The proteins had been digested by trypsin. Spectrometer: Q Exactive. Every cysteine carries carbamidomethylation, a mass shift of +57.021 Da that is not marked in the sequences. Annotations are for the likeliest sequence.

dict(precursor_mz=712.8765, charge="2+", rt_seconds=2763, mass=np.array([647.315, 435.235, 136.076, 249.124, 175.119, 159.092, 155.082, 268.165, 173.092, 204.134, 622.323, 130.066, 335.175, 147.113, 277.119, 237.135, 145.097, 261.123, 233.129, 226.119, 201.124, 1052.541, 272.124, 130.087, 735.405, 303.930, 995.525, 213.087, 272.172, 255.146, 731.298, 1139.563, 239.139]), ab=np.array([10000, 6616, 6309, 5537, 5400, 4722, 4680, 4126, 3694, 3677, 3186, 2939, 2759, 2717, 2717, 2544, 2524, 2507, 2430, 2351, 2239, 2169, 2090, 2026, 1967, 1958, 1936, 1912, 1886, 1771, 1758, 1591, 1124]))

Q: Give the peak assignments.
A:
  130.087 y1-NH3
  136.076 imm Y
  145.097 a2
  147.113 y1
  155.082 b2-H2O
  173.092 b2
  201.124 int(LS)
  204.134 y2
  233.129 int(PY-CO)
  261.123 int(PY)
  268.165 b3-H2O
  335.175 y3
  622.323 y6
  735.405 y7
  995.525 y9
  1052.541 y10

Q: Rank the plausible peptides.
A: ATLSGPYLTSVMGK - almost certain, 99%

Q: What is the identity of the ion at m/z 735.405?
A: m/z 735.405 is identified as y7, representing the last 7 residues (LTSVMGK), charge 1+.

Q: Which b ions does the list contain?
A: b2.